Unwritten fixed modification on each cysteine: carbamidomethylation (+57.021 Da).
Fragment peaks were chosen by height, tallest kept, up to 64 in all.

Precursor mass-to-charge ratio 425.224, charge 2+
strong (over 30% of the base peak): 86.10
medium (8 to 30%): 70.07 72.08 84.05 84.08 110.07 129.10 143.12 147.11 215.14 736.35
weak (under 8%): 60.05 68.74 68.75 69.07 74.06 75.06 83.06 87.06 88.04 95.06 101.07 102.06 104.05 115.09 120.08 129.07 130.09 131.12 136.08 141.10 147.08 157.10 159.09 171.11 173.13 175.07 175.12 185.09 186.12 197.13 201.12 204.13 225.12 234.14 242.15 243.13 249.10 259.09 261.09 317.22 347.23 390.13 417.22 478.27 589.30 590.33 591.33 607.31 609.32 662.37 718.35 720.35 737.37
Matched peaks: 147.11 y1; 234.14 y2; 347.23 y3; 478.27 y4; 607.31 y5; 736.35 y6; 243.13 b2; 129.10 y1-H2O; 130.09 y1-NH3; 589.30 y5-H2O; 718.35 y6-H2O; 225.12 b2-H2O; 215.14 a2; 173.13 internal LS-CO; 201.12 internal LS; 259.09 internal EE; 261.09 internal EM; 390.13 internal EEM; 60.05 S immonium; 84.05 E-H2O immonium; 84.08 K-NH3 immonium; 86.10 L/I immonium; 102.06 E immonium; 104.05 M immonium
Best match: IEEMLSK [almost certain]
Mods: none | Calculated mass: 848.4314 Da | Share of listed intensity explained: 63% | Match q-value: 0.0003 | Species: Homo sapiens | Measured neutral mass: 848.433 Da | Residues the ladder does not order: none

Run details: The study's record names Homo sapiens and Mus musculus. Recorded for this sample: strain: hiPSC-derived induced neurons; material: induced neurons; time: 3 weeks; extract: postsynaptic density fraction. The digesting enzyme was trypsin. Fragmentation was carried out by HCD, with Q Exactive as the instrument.